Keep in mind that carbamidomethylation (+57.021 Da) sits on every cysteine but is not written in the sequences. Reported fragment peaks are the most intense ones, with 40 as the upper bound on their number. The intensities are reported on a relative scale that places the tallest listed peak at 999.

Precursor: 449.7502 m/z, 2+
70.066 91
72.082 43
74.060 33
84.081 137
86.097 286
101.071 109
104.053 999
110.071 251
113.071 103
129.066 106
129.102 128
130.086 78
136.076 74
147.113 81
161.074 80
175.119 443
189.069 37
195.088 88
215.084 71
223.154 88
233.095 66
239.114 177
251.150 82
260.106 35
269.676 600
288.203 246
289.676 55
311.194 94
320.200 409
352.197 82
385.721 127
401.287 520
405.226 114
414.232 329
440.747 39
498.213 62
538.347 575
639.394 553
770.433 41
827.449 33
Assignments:
- T immonium, 74.060
- L/I immonium, 86.097
- a(2), 101.071
- M immonium, 104.053
- H immonium, 110.071
- b(2), 129.066
- int(GM-CO), 161.074
- y(1), 175.119
- int(GM), 189.069
- int(MT-H2O), 215.084
- int(HI-CO), 223.154
- int(MT), 233.095
- int(TH), 239.114
- int(HI), 251.150
- b(3), 260.106
- y(4)^2+, 269.676
- y(2), 288.203
- y(5)-H2O^2+, 311.194
- y(5)^2+, 320.200
- int(THI), 352.197
- y(6)^2+, 385.721
- y(3), 401.287
- y(7)-H2O^2+, 405.226
- y(7)^2+, 414.232
- precursor-H2O^2+, 440.747
- b(5), 498.213
- y(4), 538.347
- y(5), 639.394
- y(6), 770.433
- y(7), 827.449
Call: AGMTHILR
Conf.: near certain
Could also be: -
Mods: none | Monoisotopic mass: 897.4855 Da | Precursor error: +0.4 ppm | Intensity explained: 88% | Bond coverage: 7 of 7 | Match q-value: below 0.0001

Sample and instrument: The biological material was derived from Dreissena polymorpha. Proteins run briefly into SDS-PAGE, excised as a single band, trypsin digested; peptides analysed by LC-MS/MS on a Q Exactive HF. The digesting enzyme was trypsin.